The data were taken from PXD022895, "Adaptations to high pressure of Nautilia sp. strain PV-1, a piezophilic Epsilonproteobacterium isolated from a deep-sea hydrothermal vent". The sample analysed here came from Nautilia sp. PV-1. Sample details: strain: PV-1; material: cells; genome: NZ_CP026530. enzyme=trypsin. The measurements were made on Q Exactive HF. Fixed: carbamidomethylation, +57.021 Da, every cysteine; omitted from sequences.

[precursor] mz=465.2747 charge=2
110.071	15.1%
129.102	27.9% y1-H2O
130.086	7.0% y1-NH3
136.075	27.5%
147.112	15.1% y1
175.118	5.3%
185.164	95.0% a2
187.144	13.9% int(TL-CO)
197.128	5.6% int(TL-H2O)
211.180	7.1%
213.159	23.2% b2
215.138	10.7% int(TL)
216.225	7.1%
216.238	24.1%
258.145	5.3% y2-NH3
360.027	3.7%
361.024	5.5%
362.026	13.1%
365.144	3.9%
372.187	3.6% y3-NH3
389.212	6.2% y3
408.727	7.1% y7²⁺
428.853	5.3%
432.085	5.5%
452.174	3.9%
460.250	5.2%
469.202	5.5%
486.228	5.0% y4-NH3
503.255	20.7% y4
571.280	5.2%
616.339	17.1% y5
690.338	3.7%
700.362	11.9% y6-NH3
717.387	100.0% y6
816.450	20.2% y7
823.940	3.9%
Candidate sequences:
#1 IVTLNNQK (prob. 99%)
PTMs: none
Formula: C40H72N12O13
Precursor error: +0.7 ppm
Intensity explained: 72%
Measured neutral mass: 928.535 Da
Order taken from the database: N6-Q7